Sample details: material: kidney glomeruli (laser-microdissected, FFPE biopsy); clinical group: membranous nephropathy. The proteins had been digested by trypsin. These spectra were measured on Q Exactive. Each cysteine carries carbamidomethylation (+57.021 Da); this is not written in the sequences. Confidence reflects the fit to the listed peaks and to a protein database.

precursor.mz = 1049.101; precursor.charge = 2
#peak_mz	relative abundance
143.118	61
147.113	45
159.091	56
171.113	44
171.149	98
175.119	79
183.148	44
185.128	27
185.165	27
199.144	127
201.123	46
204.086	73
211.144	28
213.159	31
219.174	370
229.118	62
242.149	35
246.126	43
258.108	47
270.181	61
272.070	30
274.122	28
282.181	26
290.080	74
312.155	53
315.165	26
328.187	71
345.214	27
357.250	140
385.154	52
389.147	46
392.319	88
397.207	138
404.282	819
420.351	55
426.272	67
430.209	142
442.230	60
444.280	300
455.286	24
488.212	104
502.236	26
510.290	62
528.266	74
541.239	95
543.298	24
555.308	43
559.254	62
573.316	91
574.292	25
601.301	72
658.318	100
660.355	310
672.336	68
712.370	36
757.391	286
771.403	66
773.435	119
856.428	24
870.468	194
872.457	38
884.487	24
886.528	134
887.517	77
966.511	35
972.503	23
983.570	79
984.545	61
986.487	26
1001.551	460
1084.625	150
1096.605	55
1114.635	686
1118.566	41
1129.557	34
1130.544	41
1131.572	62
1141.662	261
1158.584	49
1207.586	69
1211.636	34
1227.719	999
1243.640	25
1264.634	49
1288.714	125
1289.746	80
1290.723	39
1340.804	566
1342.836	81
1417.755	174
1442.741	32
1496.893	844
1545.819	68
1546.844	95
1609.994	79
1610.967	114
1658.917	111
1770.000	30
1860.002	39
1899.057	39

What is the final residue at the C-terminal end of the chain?
The residue is lysine (K).

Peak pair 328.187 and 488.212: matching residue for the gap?
The observed gap, 160.025, agrees with the residue mass of cysteine (C) with carbamidomethylation, 160.031.

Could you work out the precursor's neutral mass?
Using (m/z − 1.00728) × 2, the mass is 2096.187 Da.

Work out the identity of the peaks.
y_1 +K = 147.11, y_3 +PI = 357.25, y_4 +S = 444.28, y_6 +SE = 660.36, y_7 +I = 773.44, y_8 +L = 886.53, y_9 +D = 1001.55, y_10 +L = 1114.64, y_11 +I = 1227.72, y_12 +I = 1340.80, y_13 +K[+27.9949] = 1496.89, y_14 +I = 1609.99, y_15 +C = 1770.00, y_16 +E = 1899.06, b_2 +VV = 199.14, b_3 +E = 328.19, b_4 +C = 488.21, b_5 +I = 601.30, b_6 +K[+27.9949] = 757.39, b_7 +I = 870.47, b_8 +I = 983.57, y_4-H2O = 426.27, y_5-H2O = 555.31, a_2 = 171.15, internal PI-CO = 183.15, internal IS = 201.12, internal PI = 211.14, internal VE = 229.12, internal CI-CO = 246.13, internal IK[+27.9949] = 270.18, internal EC-H2O = 272.07, internal CI = 274.12, internal EC = 290.08, internal VEC = 389.15, internal CIK[+27.9949] = 430.21, internal IILD = 455.29, internal VECI = 502.24, internal CIK[+27.9949]I = 543.30, internal ECIK[+27.9949] = 559.25

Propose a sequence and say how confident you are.
VVECIK[+27.9949]IILDLISESPIK
How sure: strong